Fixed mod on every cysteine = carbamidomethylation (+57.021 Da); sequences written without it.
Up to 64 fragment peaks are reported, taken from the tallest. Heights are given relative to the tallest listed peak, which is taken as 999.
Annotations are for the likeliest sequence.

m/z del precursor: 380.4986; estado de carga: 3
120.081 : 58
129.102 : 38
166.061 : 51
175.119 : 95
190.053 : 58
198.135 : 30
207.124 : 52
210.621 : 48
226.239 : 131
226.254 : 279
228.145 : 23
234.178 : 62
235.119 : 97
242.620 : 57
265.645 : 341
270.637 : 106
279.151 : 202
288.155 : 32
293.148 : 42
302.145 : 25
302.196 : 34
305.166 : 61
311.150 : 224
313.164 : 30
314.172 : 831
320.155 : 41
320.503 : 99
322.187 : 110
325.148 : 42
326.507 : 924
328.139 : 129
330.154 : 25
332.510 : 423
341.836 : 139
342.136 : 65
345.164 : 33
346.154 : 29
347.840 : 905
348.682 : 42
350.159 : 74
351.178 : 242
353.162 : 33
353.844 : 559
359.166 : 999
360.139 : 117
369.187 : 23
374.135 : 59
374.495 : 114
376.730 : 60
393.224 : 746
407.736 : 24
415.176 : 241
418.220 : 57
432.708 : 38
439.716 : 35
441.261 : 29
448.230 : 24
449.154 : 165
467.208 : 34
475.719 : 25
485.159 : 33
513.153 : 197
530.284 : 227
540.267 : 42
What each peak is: y1 = 175.12, y2 = 322.19, y3 = 393.22, y4 = 530.28, y4^2 = 265.65, y5^2 = 314.17, y7^2 = 475.72, b1 = 190.05, b2 = 346.15, b3 = 513.15, b5^2 = 374.14, y6-H3PO4^2 = 348.68, y7-NH3^2 = 467.21, b3-H3PO4 = 415.18, b3-CH4SO = 449.15, b5-H3PO4^2 = 325.15, a3 = 485.16, precursor-H3PO4^3 = 347.84, precursor-CH4SO^3 = 359.17, precursor-H2O^3 = 374.50, int. PH-CO = 207.12, int. PH = 235.12, imm F = 120.08
Suggested sequence: (+42.01)-M(+15.99)RS(+79.97)PHAFR
P(correct): 99%
Modifications: acetylation on the N-terminus, oxidation on M1 and phosphorylation on S3 | Precursor error: -0.3 ppm | Backbone bonds with an ion: 7 of 7 | Protein match: CASP-like protein 4C1 (At3g55390, Q9M2U0) | Taxon: Arabidopsis thaliana

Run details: Sample: Arabidopsis thaliana. Sample details: strain: Col-0; genotype: wild type; material: shoot; treatment: abscisic acid (ABA); dose: 50 µM; time: 90 min; extract: phosphopeptide enrichment (HAMMOC). The enzyme used for digestion was trypsin. Instrument: Q Exactive, HCD.